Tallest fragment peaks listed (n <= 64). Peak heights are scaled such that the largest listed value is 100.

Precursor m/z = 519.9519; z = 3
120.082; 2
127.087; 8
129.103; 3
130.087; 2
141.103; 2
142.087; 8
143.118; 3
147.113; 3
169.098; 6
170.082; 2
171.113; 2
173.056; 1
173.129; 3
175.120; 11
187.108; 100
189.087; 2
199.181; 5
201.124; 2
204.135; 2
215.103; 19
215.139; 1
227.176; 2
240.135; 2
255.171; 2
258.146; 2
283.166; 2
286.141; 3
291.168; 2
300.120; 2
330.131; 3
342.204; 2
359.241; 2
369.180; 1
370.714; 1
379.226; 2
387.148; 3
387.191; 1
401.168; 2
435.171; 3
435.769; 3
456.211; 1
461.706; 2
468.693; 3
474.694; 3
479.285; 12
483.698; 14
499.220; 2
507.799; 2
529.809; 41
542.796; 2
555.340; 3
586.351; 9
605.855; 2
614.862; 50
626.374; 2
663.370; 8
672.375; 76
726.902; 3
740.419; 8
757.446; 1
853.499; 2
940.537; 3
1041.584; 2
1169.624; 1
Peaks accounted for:
175.120: y1+
359.241: y3+
757.446: y7+
379.226: y7++
435.769: y8++
479.285: y9++
529.809: y10++
586.351: y11++
614.862: y12++
672.375: y13++
215.103: b2+
330.131: b3+
555.340: y5-NH3+
626.374: y6-NH3+
740.419: y7-NH3+
370.714: y7-NH3++
853.499: y8-NH3+
940.537: y9-NH3+
1041.584: y10-NH3+
605.855: y12-H2O++
663.370: y13-H2O++
187.108: a2+
143.118: internal-GL-CO
171.113: internal-GL
173.056: internal-DG
173.129: internal-SI-CO
189.087: internal-TS
201.124: internal-SI
215.139: internal-LT
286.141: internal-DGL
387.191: internal-DGLT
Peptide candidates:
1) DVDGLTSINAGRLAR (99%)
Mods: none
Elemental formula: C64H112N22O23
Error: +4.4 ppm
Intensity explained: 79%
Backbone bonds with an ion: 9 of 14
Stretches of unproven order: D1-V2, N9-R12, L13-A14

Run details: The specimen is from Homo sapiens. Experimental condition: method: Q Exactive, LC-MS/MS. Ion dissociation was performed by HCD.